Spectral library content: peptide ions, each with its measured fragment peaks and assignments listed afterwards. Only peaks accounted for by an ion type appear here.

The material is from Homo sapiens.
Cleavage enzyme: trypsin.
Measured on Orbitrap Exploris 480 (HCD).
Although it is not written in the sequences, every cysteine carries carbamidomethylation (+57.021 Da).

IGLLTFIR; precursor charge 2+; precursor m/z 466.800
120.081 945 imm(F)
143.118 145 a2
158.093 125 y1-NH3
171.113 216 b2
175.119 632 y1
271.177 58 y2-NH3
284.197 193 b3
288.204 95 y2
435.272 111 y3
536.319 619 y4
649.404 549 y5
762.489 225 y6
819.509 999 y7
Probability: 0.99

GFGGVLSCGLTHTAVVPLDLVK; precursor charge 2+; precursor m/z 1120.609
120.081 131 imm(F)
129.102 144 y1-H2O
130.086 112 y1-NH3
147.113 280 y1
197.129 82 int VP
246.181 148 y2
319.141 111 b4
326.171 470 int PLD
359.265 178 y3
390.213 235 a5
418.208 178 b5
425.240 88 int VPLD
439.255 281 int PLDL
474.292 149 y4
538.324 142 int PLDLV
684.428 999 y6
729.367 101 b15 2+
783.496 303 y7
855.469 143 y16 2+
882.568 85 y8
912.014 115 y17 2+
912.507 154 y17 2+ 13C
953.602 142 y9
1054.653 212 y10
1111.610 143 p-H2O 2+
1186.567 115 b12
1191.707 235 y11
1287.612 130 b13
1292.760 202 y12
1358.651 142 b14
1457.721 387 b15
1462.871 172 y14
1538.793 110 b16-H2O
1556.790 877 b16
1622.898 133 y15
1709.932 198 y16
1823.021 111 y17
1881.958 122 b19
Probability: 0.99